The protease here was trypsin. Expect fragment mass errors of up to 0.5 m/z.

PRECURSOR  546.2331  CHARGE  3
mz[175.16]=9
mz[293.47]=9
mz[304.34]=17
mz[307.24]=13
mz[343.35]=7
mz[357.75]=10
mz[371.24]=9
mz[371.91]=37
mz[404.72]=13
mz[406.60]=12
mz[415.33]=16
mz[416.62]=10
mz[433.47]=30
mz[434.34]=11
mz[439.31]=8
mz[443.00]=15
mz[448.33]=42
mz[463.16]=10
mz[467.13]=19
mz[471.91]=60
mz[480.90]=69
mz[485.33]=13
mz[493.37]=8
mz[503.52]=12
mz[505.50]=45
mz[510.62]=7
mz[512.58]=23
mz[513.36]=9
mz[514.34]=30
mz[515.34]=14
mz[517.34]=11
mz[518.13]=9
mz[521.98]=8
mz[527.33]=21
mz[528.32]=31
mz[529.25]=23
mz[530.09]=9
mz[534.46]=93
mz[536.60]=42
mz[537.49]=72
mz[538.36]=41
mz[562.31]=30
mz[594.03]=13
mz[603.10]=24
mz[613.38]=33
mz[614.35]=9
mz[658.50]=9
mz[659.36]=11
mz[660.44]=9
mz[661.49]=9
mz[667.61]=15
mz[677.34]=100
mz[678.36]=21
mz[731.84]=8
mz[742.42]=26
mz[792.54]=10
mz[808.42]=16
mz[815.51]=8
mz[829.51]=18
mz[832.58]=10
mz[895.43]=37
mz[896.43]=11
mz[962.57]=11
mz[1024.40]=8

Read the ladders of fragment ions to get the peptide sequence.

The precursor m/z of 546.2331 at charge 3+ translates to a neutral mass of 1635.677 Da.

Starting from water plus a proton (19.018), the y series reads from the C-terminus:
y1 175.16: +156.14 = R
y2 304.34: +129.18 = E
y3 433.47: +129.13 = E
y4 562.31: +128.84 = E
y5 677.34: +115.03 = D
y6 808.42: +131.08 = M
y7 895.43: +87.01 = S
y8 1024.40: +128.97 = E
Intact peptide (MH+) less the final y ion: 612.28 = a gap of unknown composition

b fragments, read from the N-terminus, starting with one proton (1.007):
b(n) 514.34: +513.33 = a gap of unknown composition
b(n) 613.38: +99.04 = V
b(n) 742.42: +129.04 = E
b(n) 829.51: +87.09 = S

Putting the steps together: <gap 513.33>VESMDEEER. This is not a full sequence.

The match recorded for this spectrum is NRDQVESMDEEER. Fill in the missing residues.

513.33: NRDQ, 513.230 by calculation
Calculated mass 1635.679 Da; observed 1635.677 Da.

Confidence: high, 99%
Matched peaks: y1 = 175.16, y2 = 304.34, b5^2 = 307.24, b6^2 = 371.91, y6^2 = 404.72, b7^2 or y3-H2O = 415.33, y3 = 433.47, y3 iso1 = 434.34, y7-H2O^2 = 439.31, y7^2 = 448.33, b8-H2O^2 = 471.91, b8^2 = 480.90, b4 = 514.34, y4 = 562.31, b10-H2O^2 = 594.03, b10^2 = 603.10, b5 = 613.38, b5 iso1 = 614.35, b11-H2O^2 = 658.50, y5-H2O = 659.36, b11^2 = 667.61, y5 = 677.34, y5 iso1 = 678.36, b12^2 = 731.84, b6 = 742.42, y6 = 808.42, b7 = 829.51, y7 = 895.43, y7 iso1 = 896.43, y8 = 1024.40